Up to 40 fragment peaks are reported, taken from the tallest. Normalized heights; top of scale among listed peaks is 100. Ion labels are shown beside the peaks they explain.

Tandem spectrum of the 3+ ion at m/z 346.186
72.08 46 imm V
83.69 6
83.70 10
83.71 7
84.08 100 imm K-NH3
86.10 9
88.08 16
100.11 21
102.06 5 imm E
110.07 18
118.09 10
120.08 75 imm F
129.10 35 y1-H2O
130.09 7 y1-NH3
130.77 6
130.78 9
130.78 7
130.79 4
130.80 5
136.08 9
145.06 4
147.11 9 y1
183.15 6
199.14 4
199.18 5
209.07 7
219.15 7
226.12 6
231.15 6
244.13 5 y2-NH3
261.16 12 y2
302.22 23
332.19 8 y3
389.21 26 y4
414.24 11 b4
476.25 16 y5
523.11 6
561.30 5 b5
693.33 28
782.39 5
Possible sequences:
  KVGEFSGANK, 99%
Molecular formula: C45H73N13O15 | Theoretical neutral mass: 1035.5349 Da | Intensity explained: 60% | Bonds covered: 6 of 9 | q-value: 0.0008 | Source protein: Thioredoxin (TXN, P10599) | Organism: Homo sapiens | Residues whose order the peaks leave open: K1-E4

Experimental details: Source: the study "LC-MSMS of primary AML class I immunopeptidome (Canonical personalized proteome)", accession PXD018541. The sample derives from Homo sapiens. The sample: material: leukemic blasts; clinical group: acute myeloid leukemia; extract: MHC class I peptides. Digestion enzyme: none used. Instrument used: Q Exactive HF.